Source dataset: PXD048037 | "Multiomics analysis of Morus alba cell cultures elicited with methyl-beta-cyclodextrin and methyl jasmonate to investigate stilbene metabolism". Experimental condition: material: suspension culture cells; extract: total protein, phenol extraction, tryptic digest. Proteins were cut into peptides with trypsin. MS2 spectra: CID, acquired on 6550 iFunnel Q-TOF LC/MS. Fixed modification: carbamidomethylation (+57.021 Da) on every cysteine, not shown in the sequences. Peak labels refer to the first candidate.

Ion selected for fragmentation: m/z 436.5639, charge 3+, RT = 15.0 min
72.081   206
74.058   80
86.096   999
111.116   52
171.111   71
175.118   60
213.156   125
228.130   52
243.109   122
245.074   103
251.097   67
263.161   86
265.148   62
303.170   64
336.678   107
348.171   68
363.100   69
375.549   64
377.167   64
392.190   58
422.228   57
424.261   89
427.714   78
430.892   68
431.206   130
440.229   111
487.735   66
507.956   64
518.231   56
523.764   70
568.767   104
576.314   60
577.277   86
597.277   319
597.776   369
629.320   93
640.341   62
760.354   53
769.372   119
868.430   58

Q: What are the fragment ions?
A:
| m/z | ion |
|---|---|
| 175.12 | y1 +R |
| 440.23 | y3 +HQ |
| 392.19 | y6^2 +DEV |
| 424.26 | b4 |
| 263.16 | b5^2 +T |
| 640.34 | b6 +D |
| 769.37 | b7 +E |
| 422.23 | y3-H2O |
| 430.89 | precursor-NH3^3 |
| 72.08 | V immonium |
| 74.06 | T immonium |
| 86.10 | L/I immonium |

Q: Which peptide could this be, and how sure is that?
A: RGPITDEVHQR [highly likely]

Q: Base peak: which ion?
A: The m/z 86.096 peak is L/I immonium, meaning the immonium ion of leucine or isoleucine.

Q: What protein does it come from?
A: Lysosomal alpha-mannosidase (L484_008686, W9R0K3, Morus notabilis), residues 559 to 569.

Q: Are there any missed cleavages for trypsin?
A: Yes: after R1 (1 in all).